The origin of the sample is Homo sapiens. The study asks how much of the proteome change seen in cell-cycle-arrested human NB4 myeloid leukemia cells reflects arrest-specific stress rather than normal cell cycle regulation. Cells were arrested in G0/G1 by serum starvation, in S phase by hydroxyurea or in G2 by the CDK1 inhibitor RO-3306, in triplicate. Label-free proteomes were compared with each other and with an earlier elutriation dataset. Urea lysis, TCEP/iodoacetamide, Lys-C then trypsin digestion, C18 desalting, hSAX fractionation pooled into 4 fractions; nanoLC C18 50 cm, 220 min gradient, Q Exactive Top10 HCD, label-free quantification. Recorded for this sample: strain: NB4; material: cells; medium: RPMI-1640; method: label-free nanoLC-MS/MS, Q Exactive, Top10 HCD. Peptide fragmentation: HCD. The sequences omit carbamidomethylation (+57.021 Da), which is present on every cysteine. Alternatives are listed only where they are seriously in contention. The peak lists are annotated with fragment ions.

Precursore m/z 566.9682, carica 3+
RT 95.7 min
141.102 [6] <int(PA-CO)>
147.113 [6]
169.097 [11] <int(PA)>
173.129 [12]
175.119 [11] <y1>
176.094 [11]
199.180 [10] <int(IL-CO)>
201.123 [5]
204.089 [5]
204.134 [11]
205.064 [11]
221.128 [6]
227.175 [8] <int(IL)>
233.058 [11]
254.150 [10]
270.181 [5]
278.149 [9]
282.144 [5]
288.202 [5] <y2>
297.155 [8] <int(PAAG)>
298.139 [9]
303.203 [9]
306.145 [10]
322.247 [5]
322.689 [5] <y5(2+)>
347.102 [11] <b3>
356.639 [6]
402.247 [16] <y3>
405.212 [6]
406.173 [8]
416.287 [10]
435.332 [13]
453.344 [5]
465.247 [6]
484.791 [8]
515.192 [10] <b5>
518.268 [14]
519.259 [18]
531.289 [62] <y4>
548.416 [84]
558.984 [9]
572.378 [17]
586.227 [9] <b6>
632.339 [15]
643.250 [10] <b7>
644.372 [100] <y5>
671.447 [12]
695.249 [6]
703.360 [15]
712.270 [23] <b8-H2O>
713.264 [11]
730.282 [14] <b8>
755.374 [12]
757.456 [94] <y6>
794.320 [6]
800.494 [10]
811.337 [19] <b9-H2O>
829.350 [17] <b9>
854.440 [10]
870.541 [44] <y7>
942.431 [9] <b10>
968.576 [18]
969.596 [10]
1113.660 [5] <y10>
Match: CAN(deam)PAAGSVILLENLR
Match confidence: 0.99
Other contenders: none
Modifications: deamidation on N3
Elemental formula: C72H123N21O24S
Calculated mass: 1697.8771 Da
Bonds covered: 12 of 15
From protein: Phosphoglycerate kinase 1 (PGK1, P00558)
Precursor neutral mass: 1697.883 Da
Order not fixed by the main ion series: C1-N3, P4-A5